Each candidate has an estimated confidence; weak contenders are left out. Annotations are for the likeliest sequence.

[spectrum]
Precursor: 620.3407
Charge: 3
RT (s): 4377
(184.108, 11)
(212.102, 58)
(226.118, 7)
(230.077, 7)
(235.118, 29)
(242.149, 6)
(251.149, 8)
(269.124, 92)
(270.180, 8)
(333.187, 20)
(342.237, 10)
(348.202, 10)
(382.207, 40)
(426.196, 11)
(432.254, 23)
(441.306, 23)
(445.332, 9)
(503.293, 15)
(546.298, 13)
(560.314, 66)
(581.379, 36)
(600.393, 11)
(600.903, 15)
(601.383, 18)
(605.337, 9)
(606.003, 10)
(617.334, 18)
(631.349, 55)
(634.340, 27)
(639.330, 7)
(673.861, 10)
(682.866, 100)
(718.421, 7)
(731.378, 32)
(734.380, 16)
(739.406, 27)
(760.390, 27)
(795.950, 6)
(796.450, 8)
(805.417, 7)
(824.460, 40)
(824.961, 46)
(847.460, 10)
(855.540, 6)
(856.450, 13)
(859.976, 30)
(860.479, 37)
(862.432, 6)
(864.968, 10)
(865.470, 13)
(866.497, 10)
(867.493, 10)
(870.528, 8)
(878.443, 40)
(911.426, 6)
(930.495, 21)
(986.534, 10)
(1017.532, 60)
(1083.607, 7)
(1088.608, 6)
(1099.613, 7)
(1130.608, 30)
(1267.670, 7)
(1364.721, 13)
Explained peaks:
184.108 → a2
212.102 → b2
235.118 → internal PH
242.149 → internal AGL
251.149 → internal HL
269.124 → b3
333.187 → y3
348.202 → internal LPH
382.207 → b4
432.254 → y4
503.293 → y5
560.314 → y6
605.337 → internal PHLSGL
631.349 → y7
634.340 → y13++
673.861 → y14-H2O++
682.866 → y14++
739.406 → y15++
760.390 → y8
795.950 → y16++
796.450 → y16++ iso1
824.460 → y17++
824.961 → y17++ iso1
856.450 → y9-NH3
859.976 → y18++
860.479 → y18++ iso1
930.495 → y10
986.534 → b10
1017.532 → y11
1099.613 → b11
1130.608 → y12
1267.670 → y13
1364.721 → y14
Suggested sequence: [+43.0058]-PAGLLPHLSGLEAGAVSAR
Certainty: 99%
Also possible: none
Modifications: carbamylation on the N-terminus
Calculated mass: 1858.0061 Da
Backbone bonds with an ion: 16 of 18
Stretches of unproven order: S17-R19

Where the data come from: The material is from Homo sapiens. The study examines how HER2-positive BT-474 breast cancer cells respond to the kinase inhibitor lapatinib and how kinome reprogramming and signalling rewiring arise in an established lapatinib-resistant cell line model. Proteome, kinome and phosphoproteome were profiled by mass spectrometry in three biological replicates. Recorded for this sample: strain: BT-474; material: cultured breast cancer cells; extract: full proteome, hydrophilic strong anion exchange fractionation; fraction: 4. The digesting enzyme was trypsin. The data were collected using HCD fragmentation.